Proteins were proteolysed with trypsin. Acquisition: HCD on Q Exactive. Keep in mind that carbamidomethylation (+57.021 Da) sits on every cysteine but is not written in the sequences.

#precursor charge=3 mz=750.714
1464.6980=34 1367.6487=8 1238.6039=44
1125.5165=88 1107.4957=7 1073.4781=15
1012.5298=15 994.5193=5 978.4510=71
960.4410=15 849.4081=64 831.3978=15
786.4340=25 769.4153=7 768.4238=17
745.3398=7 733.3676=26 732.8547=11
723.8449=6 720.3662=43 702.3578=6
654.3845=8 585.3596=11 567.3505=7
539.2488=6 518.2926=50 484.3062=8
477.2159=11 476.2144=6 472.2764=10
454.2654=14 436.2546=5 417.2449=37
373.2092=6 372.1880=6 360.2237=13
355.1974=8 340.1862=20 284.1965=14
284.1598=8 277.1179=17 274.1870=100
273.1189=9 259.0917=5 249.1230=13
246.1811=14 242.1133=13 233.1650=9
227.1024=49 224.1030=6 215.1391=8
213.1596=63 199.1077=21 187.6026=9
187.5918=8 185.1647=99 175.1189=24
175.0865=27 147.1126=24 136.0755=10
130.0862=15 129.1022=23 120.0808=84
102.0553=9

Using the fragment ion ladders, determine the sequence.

The precursor, m/z 750.714 with charge state 3+, has neutral mass 2249.120 Da.

With water plus a proton (19.018) as the starting point, the y ladder from the C-terminus reads:
y1 147.1126: +128.0948 = K
y2 246.1811: +99.0685 = V
y3 360.2237: +114.0426 = N
y4 417.2449: +57.0212 = G
y5 518.2926: +101.0477 = T
y(n) 720.3662: +202.0736 = a gap that fits A + M, or D + S (order open)
y(n) 849.4081: +129.0419 = E
y(n) 978.4510: +129.0429 = E
y(n) 1125.5165: +147.0655 = F
y(n) 1238.6039: +113.0874 = L/I
y(n) 1367.6487: +129.0448 = E
y(n) 1464.6980: +97.0493 = P
The whole peptide (MH+) lies 785.43 above the last y ion, matching a gap, not read here

b ladder from the N-terminus, baseline proton = 1.007:
b2 213.1596: +212.1523 = a gap that fits L/I + V (order open)
b3 284.1965: +71.0369 = A
b5 472.2764: +188.0799 = a gap that fits G + M, or S + T (order open)
b6 585.3596: +113.0832 = L/I
b8 786.4340: +201.0744 = a gap that fits N + S (order open)
b10 1012.5298: +226.0958 = a gap that fits E + P (order open)

Together the steps give [212.1523]A[188.0799]L[201.0744]PELFEE[202.0736]TGNVK, with each open stretch written as its mass. Each L may be isoleucine.

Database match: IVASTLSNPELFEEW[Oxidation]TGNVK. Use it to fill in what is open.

212.1523 = IV (calculated 212.152)
188.0799 = ST (calculated 188.080)
201.0744 = SN (calculated 201.075)
202.0736 = W[Oxidation] (calculated 202.074)
Total: 2249.122 Da calculated, 2249.120 Da from the precursor.

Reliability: fairly high, 90%
Peak identities: imm. E 102.0553, imm. F 120.0808, y1-H2O 129.1022, y1-NH3 130.0862, y1 147.1126, a2 185.1647, internal PE-CO 199.1077, b2 213.1596, internal TL 215.1391, internal PE 227.1024, y2 246.1811, internal FE-CO 249.1230, internal EE 259.0917, internal TGN 273.1189, internal FE 277.1179, b3 284.1965, internal PEL 340.1862, y3 360.2237, internal TGNV 372.1880, internal ASTL 373.2092, y4 417.2449, b5-H2O 454.2654, b5 472.2764, y5 518.2926, b6-H2O 567.3505, b6 585.3596, b7-H2O 654.3845, y6-H2O 702.3578, y6 720.3662, y12-H2O²⁺ 723.8449, y12²⁺ 732.8547, internal PELFEE 745.3398, b8-H2O 768.4238, b8-NH3 769.4153, b8 786.4340, y7-H2O 831.3978, y7 849.4081, y8-H2O 960.4410, y8 978.4510, b10-H2O 994.5193, b10 1012.5298, y9 1125.5165, y10 1238.6039, y11 1367.6487, y12 1464.6980